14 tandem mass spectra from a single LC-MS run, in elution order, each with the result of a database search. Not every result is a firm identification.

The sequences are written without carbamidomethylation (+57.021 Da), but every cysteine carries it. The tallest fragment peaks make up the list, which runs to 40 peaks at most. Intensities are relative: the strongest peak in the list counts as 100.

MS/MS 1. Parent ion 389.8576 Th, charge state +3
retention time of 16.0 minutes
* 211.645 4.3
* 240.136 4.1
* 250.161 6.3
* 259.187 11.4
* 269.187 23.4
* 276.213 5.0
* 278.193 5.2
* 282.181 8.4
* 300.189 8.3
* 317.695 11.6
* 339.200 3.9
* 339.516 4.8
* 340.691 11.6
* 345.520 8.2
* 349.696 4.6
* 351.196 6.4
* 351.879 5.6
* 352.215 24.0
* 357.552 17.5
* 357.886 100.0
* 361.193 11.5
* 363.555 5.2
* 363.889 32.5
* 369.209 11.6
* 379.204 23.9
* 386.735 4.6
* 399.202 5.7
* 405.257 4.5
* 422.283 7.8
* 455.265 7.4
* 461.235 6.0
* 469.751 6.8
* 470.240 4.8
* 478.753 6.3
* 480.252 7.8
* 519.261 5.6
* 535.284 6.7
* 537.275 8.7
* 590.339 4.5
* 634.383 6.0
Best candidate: LR[Label:13C(6)]EQGTES[Phospho]R[Label:13C(6)]
Posterior probability: 95%
Theoretical neutral mass: 1166.5484 Da
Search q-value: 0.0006
Species: Homo sapiens
Fragment assignments:
379.204  y3-H3PO4
259.187  b2-NH3
537.275  y5-H3PO4
480.252  y4-H3PO4
250.161  y2-H3PO4
478.753  y8-H3PO4++
276.213  b2
590.339  b5
405.257  b3

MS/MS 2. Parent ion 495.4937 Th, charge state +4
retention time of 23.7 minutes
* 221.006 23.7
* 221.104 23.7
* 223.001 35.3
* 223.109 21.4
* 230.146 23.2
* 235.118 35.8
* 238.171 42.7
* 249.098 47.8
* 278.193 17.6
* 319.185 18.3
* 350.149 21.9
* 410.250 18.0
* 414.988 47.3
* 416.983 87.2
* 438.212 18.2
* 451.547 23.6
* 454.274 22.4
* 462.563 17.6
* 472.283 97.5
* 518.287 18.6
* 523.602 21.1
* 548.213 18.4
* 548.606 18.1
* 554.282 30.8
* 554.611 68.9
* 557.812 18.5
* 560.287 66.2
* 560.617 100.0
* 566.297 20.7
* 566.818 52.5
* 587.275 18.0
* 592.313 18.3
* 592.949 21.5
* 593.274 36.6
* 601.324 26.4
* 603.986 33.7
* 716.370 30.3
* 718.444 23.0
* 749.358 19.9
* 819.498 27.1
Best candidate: ALQHTES[Phospho]PSETNK[Label:2H(4)]PHSK[Label:2H(4)]
Posterior probability: 90%
Theoretical neutral mass: 1977.9397 Da
Species: Homo sapiens
Fragment assignments:
472.283  y4
566.818  y10++
238.171  y2
716.370  y13-H3PO4++
819.498  y7
601.324  y11-H3PO4++
718.444  y6
454.274  y4-H2O
749.358  b7-H3PO4
518.287  y9++
557.812  y10-H2O++
410.250  y7++

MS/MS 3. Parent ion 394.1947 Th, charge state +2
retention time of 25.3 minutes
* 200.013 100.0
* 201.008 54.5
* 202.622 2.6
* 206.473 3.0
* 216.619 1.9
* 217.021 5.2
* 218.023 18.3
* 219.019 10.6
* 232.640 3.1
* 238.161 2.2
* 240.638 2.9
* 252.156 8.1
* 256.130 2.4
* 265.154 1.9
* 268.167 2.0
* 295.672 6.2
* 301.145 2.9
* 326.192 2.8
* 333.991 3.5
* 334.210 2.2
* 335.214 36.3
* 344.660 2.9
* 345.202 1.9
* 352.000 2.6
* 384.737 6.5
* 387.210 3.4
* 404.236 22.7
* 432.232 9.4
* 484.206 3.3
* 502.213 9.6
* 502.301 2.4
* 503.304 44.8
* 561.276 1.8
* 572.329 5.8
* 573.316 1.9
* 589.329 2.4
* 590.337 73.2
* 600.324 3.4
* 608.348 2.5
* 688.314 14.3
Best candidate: VSVS[Phospho]PGR[Label:13C(6)]
Posterior probability: 99%
Theoretical neutral mass: 786.3732 Da
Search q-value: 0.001
Species: Homo sapiens
Fragment assignments:
590.337  y6-H3PO4
503.304  y5-H3PO4
335.214  y3
404.236  y4-H3PO4
688.314  y6
502.213  y4
252.156  y5-H3PO4++
295.672  y6-H3PO4++
484.206  y4-H2O
344.660  y6++
301.145  y5++
202.622  y4-H3PO4++
238.161  y2
268.167  b3-H2O

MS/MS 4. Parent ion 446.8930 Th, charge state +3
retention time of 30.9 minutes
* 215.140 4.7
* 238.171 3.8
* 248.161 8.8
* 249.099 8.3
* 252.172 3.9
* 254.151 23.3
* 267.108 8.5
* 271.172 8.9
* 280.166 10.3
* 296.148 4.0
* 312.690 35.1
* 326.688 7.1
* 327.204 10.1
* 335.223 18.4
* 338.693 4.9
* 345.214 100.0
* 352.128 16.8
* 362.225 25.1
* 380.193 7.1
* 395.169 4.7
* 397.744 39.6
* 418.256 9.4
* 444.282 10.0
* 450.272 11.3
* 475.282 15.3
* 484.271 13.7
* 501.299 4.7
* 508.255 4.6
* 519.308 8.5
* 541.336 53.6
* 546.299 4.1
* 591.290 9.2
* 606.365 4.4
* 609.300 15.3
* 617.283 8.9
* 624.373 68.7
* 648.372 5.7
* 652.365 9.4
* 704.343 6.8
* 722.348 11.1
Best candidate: IEHQTITT[Phospho]PSK[Label:2H(4)]
Posterior probability: 70%
Other candidates: IEHQTIT[Phospho]TPSK[Label:2H(4)] (confidence 20%)
Localization is not certain.
Species: Homo sapiens
Fragment assignments (first sequence):
335.223  y3
609.300  b5
418.256  y4-H3PO4
591.290  b5-H2O
617.283  y5
519.308  y5-H3PO4
380.193  b3
215.140  a2
508.255  b4
296.148  b5-H2O++
238.171  y2

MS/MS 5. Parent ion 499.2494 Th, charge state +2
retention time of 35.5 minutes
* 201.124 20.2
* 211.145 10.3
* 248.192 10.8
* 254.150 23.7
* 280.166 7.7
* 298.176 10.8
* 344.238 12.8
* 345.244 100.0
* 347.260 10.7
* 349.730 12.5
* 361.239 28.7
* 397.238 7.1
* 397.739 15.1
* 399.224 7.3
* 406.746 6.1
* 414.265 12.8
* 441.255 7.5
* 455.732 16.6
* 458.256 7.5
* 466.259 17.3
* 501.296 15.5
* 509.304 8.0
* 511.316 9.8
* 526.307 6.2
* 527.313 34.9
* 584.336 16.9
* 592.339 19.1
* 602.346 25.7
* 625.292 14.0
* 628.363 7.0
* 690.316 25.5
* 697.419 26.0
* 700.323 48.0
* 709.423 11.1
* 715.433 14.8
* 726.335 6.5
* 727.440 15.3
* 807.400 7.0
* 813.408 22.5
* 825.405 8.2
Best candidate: SPITSS[Phospho]PPK[Label:2H(4)]
Posterior probability: 95%
Theoretical neutral mass: 996.4831 Da
Species: Homo sapiens
Fragment assignments:
345.244  y3
700.323  y6
602.346  y6-H3PO4
813.408  y7
455.732  y8++
501.296  y5-H3PO4
715.433  y7-H3PO4
414.265  y4-H3PO4
248.192  y2
298.176  b3
211.145  internal-PI
280.166  b3-H2O
399.224  b4
406.746  y8-H3PO4++

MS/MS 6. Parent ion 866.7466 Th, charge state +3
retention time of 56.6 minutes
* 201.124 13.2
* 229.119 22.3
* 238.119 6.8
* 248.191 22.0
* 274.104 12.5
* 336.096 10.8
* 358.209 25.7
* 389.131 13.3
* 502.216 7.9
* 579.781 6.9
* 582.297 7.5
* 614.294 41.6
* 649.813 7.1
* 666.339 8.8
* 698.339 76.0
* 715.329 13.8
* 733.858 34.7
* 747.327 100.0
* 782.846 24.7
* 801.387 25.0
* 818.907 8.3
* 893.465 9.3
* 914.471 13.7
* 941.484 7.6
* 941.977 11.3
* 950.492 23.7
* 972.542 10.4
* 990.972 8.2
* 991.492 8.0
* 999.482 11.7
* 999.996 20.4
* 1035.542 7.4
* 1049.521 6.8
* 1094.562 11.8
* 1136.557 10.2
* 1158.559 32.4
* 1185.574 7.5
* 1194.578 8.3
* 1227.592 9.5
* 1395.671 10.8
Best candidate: LDSDAVNTIESQSVS[Phospho]PDHNK[Label:2H(4)]EPK[Label:2H(4)]
Posterior probability: 65%
Other candidates: LDSDAVNTIESQS[Phospho]VSPDHNK[Label:2H(4)]EPK[Label:2H(4)] (confidence 15%); LDSDAVNTIES[Phospho]QSVSPDHNK[Label:2H(4)]EPK[Label:2H(4)] (confidence 5%)
Localization is not certain.
Species: Homo sapiens
Fragment assignments (first sequence):
950.492  y17-H3PO4++
229.119  b2
248.191  y2
715.329  b7
389.131  internal-DSDA
201.124  a2
274.104  internal-SDA
999.482  y17++
972.542  y8
1136.557  y21-H3PO4++
893.465  y16-H3PO4++
990.972  y17-NH3++
502.216  b5
1185.574  y21++
1035.542  y19-H3PO4++

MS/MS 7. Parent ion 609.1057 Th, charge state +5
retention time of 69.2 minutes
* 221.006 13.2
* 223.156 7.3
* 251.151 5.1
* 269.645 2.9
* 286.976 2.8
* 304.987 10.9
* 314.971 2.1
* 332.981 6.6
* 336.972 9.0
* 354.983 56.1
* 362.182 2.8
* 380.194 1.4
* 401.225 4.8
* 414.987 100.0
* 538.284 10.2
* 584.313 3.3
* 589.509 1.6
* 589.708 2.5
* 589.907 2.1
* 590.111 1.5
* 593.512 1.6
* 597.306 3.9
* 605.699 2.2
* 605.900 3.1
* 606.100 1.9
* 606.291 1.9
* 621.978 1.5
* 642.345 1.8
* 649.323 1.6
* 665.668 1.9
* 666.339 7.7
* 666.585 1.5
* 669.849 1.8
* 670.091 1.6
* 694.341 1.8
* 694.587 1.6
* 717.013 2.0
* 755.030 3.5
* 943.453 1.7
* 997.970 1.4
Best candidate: HIEPELAGR[Label:13C(6)]DS[Phospho]PIR[Label:13C(6)]AEMPGNLQHYGR[Label:13C(6)]
Posterior probability: 90%
Theoretical neutral mass: 3040.4837 Da
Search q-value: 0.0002
Species: Homo sapiens
Fragment assignments:
538.284  y4
666.339  y5
223.156  a2
251.151  b2
401.225  y3
597.306  b11-H3PO4++
755.030  b20+++
584.313  y15+++
605.900  precursor-NH3^5 isotope
269.645  y4++
362.182  b3-H2O
589.708  precursor-H3PO4^5 isotope
605.699  precursor-NH3^5
589.907  precursor-H3PO4^5 2nd isotope
717.013  b19+++
606.291  b5
606.100  precursor-NH3^5 2nd isotope
589.509  precursor-H3PO4^5
649.323  y5-NH3
621.978  b16+++
590.111  precursor-H3PO4^5 3rd isotope
380.194  b3

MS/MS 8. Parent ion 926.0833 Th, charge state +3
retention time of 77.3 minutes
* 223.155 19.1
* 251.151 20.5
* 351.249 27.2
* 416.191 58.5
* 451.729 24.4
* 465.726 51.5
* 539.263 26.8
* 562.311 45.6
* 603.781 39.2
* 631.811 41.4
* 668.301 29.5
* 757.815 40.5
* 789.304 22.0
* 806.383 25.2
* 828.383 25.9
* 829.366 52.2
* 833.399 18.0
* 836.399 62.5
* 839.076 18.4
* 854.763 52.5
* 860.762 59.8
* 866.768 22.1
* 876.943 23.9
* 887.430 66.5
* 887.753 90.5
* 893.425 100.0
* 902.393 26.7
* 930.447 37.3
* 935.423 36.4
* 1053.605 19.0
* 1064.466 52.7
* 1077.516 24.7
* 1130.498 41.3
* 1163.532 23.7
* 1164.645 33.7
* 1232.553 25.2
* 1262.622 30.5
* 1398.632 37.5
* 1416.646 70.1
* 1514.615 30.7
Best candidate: YPESNR[Label:13C(6)]T[Phospho]PVK[Label:2H(4)]PSS[Phospho]VEEEDSFFR[Label:13C(6)]
Posterior probability: 55%
Other candidates: YPES[Phospho]NR[Label:13C(6)]TPVK[Label:2H(4)]PSS[Phospho]VEEEDSFFR[Label:13C(6)] (confidence 25%)
Localization is not certain.
Species: Homo sapiens
Fragment assignments (first sequence):
893.425  precursor-H3PO4+++
1416.646  y12-H3PO4
836.399  b7-H3PO4
1064.466  y8
562.311  y4
631.811  b10++
1130.498  b9
757.815  y12++
935.423  y7
1164.645  b10-H3PO4
1514.615  y12
1262.622  b10
806.383  y6
1232.553  y10-H3PO4
1163.532  y9

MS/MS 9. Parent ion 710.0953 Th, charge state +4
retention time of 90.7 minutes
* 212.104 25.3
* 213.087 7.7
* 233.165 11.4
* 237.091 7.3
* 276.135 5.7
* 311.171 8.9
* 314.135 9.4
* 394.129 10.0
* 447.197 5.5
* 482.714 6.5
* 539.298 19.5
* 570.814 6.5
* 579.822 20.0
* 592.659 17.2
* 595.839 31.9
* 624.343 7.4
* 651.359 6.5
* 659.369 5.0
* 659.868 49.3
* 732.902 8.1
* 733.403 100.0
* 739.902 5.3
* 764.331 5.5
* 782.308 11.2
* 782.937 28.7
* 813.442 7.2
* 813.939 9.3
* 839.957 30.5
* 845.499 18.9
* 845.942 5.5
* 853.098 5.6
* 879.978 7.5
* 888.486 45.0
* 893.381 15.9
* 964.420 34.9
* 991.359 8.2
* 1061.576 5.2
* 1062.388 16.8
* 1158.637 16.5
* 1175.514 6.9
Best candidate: S[Phospho]LPSHMEEAPNVFQLYQR[Label:13C(6)]PTSASR[Label:13C(6)]
Posterior probability: 65%
Other candidates: SLPS[Phospho]HMEEAPNVFQLYQR[Label:13C(6)]PTSASR[Label:13C(6)] (confidence 25%)
Localization is not certain.
Species: Homo sapiens
Fragment assignments (first sequence):
733.403  y12++
659.868  y11++
888.486  y15++
964.420  b9-H3PO4
595.839  y10++
839.957  y14++
782.937  y13++
212.104  internal-PN
539.298  y9++
592.659  y15+++
893.381  b8-H3PO4
311.171  internal-PNV
991.359  b8
879.978  y15-NH3++
624.343  y6
1175.514  b11-H3PO4
482.714  b9-H3PO4++
651.359  y11-NH3++
276.135  internal-FQ
853.098  y22+++
447.197  b8-H3PO4++

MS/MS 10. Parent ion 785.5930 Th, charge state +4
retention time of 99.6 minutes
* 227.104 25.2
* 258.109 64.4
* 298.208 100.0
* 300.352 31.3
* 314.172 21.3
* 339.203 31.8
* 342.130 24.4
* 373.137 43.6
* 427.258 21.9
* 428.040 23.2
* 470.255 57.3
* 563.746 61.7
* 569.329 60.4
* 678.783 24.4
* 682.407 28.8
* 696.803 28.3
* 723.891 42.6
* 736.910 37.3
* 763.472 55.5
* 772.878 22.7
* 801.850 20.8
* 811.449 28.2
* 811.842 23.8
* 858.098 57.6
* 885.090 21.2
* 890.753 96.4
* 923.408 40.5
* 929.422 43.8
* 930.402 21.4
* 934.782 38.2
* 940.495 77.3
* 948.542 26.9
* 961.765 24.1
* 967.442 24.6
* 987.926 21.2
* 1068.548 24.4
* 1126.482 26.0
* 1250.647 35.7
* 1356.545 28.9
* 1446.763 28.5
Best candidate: AADDPENGER[Label:13C(6)]ESHT[Phospho]PVS[Phospho]IQEEIVGDFK[Label:2H(4)]
Posterior probability: 55%
Other candidates: AADDPENGER[Label:13C(6)]ES[Phospho]HTPVS[Phospho]IQEEIVGDFK[Label:2H(4)] (confidence 35%)
Localization is not certain.
Species: Homo sapiens
Fragment assignments (first sequence):
298.208  y2
940.495  y8
258.109  b3
569.329  y5
470.255  y4
373.137  b4
723.891  y13-H3PO4++
923.408  y15-NH3++
1250.647  y11-H3PO4
682.407  y6
1446.763  y13-H3PO4
811.449  y7
227.104  internal-PE
342.130  internal-DPE
1068.548  y9
772.878  y13++

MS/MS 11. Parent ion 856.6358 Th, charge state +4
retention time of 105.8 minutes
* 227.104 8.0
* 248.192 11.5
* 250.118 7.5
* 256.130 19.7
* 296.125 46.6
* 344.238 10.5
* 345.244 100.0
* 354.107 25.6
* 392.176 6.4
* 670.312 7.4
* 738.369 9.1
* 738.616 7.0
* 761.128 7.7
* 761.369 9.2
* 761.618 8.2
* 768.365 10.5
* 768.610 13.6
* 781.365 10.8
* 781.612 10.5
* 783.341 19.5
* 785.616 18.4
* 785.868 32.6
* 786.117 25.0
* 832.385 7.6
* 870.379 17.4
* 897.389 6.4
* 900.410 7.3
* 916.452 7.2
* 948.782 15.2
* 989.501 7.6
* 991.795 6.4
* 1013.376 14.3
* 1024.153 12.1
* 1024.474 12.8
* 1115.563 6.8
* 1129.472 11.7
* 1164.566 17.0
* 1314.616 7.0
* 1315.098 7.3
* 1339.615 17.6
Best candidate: SVS[Phospho]PESNDSISEELNHFK[Label:2H(4)]PIVCSPCT[Phospho]PPK[Label:2H(4)]
Posterior probability: 55%
Other candidates: S[Phospho]VSPESNDSISEELNHFK[Label:2H(4)]PIVCSPCT[Phospho]PPK[Label:2H(4)] (confidence 25%)
Localization is not certain.
Species: Homo sapiens
Fragment assignments (first sequence):
345.244  y3
354.107  b3
256.130  b3-H3PO4
783.341  y6
1339.615  y11
870.379  y7
1164.566  y19++
948.782  y24+++
1013.376  y8-NH3
768.610  y26++++ isotope
1024.153  y26+++
1129.472  y9
248.192  y2
768.365  y26++++
227.104  internal-PE
670.312  y11++
1115.563  y19-H3PO4++
392.176  y6++
991.795  y25+++

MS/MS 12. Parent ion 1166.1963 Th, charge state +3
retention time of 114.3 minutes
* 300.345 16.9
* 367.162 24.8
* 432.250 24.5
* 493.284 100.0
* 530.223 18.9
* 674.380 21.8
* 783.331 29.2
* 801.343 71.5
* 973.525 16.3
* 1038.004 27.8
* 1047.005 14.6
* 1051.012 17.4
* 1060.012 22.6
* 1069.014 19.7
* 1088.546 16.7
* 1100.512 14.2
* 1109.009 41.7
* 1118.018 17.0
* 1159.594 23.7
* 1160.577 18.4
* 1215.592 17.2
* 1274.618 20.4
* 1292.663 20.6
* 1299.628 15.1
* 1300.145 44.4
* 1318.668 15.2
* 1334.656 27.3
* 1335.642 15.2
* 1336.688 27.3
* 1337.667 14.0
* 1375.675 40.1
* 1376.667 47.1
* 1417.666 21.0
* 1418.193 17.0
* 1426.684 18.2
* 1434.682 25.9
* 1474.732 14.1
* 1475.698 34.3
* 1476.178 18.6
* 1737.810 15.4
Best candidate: ATSSSNPSS[Phospho]PAPDWYK[Label:2H(4)]DFVTDADAEVLEHSGK[Label:2H(4)]
Posterior probability: 30%
Other candidates: ATSSS[Phospho]NPSSPAPDWYK[Label:2H(4)]DFVTDADAEVLEHSGK[Label:2H(4)] (confidence 20%); ATSS[Phospho]SNPSSPAPDWYK[Label:2H(4)]DFVTDADAEVLEHSGK[Label:2H(4)] (confidence 15%); ATS[Phospho]SSNPSSPAPDWYK[Label:2H(4)]DFVTDADAEVLEHSGK[Label:2H(4)] (confidence 10%)
Localization is not certain.
Fragment assignments (first sequence):
801.343  b9-H3PO4
1376.667  y13 isotope
1375.675  y13
432.250  y4
1159.594  y11
674.380  y6
1417.666  y25-H2O++
1274.618  y12
530.223  b6-H2O
1215.592  y21++
1088.546  y10
973.525  y9
1299.628  y23++
1474.732  y14

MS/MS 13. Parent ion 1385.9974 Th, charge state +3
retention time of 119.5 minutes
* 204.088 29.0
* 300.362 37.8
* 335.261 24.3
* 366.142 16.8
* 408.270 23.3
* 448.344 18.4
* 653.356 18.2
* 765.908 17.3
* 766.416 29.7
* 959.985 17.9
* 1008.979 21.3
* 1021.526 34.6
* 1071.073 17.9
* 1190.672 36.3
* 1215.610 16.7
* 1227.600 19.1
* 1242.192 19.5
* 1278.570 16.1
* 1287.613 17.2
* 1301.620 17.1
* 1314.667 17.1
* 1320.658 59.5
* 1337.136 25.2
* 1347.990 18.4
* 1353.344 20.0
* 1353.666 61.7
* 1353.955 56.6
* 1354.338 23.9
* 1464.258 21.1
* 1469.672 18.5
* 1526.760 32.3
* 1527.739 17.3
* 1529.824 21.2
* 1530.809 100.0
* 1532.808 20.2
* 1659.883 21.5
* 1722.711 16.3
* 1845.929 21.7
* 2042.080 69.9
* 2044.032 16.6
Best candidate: VAYEGS[Phospho]DS[Phospho]EK[Label:2H(4)]GEGAEPLK[Label:2H(4)]VPVWEPQDWQQQLVNIR[Label:13C(6)]
Posterior probability: 55%
Other candidates: VAY[Phospho]EGS[Phospho]DSEK[Label:2H(4)]GEGAEPLK[Label:2H(4)]VPVWEPQDWQQQLVNIR[Label:13C(6)] (confidence 25%); VAY[Phospho]EGSDS[Phospho]EK[Label:2H(4)]GEGAEPLK[Label:2H(4)]VPVWEPQDWQQQLVNIR[Label:13C(6)] (confidence 10%)
Localization is not certain.
Species: Homo sapiens
Fragment assignments (first sequence):
1530.809  y12
2042.080  y16
1353.666  precursor-H3PO4+++ isotope
1190.672  y9
1021.526  y16++
766.416  y12++ isotope
408.270  y3
1845.929  y14
1659.883  y13
1008.979  b19-H3PO4++
1529.824  y26++
1353.344  precursor-H3PO4+++
1242.192  y20++
653.356  y10++
1071.073  y17++
765.908  y12++

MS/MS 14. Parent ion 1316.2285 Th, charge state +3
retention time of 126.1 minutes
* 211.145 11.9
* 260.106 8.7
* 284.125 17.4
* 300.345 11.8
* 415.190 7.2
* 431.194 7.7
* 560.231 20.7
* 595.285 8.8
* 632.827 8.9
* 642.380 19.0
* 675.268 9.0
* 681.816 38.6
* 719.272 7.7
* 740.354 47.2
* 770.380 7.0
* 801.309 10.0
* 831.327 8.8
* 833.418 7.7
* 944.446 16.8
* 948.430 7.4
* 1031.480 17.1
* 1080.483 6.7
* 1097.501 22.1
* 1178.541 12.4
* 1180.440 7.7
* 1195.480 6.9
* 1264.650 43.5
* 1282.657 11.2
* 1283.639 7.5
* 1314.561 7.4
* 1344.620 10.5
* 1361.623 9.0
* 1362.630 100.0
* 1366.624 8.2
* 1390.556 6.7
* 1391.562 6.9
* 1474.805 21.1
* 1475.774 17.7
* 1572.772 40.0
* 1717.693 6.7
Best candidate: VCEENSVS[Phospho]PIGCNSSDPADFEPIPSFSGFPLDS[Phospho]PK[Label:2H(4)]
Posterior probability: 80%
Fragment assignments:
1362.630  y12
740.354  y6
1264.650  y12-H3PO4
1572.772  y14
681.816  y12++
1097.501  b10-H3PO4
1474.805  y14-H3PO4
642.380  y6-H3PO4
284.125  internal-DPA
1031.480  y9
944.446  y8
1178.541  y10
211.145  internal-PI
1344.620  y12-H2O
801.309  b7-NH3
632.827  y12-H3PO4++
260.106  b2
719.272  b6
431.194  internal-PADF
1314.561  b12-H3PO4
415.190  y3
1195.480  b10
1717.693  b16-H3PO4

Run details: Source organism: Homo sapiens. The sample: strain: Jurkat (CD22BBz CAR clone) co-incubated with NALM6; material: cells; time: 15 min co-incubation; extract: phosphopeptides (TiO2 and Fe-NTA enrichment); fraction: high pH fraction 11. Proteins were cut into peptides with trypsin. Spectra were recorded on Q Exactive HF-X using HCD fragmentation.